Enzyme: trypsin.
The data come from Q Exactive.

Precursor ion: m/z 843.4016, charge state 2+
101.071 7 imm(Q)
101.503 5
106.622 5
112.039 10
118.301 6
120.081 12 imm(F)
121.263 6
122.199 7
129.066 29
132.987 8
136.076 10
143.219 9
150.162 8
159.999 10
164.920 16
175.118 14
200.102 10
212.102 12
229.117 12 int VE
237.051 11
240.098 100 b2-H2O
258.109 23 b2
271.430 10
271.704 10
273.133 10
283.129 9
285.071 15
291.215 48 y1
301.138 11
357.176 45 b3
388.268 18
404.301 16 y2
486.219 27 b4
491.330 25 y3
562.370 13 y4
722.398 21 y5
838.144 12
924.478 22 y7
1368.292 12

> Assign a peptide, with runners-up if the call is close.
(+42.01)-SQVEFEMAC(+57.02)ASLK(+144.10)
Estimated probability: 99%

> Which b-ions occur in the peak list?
b2, b3 and b4.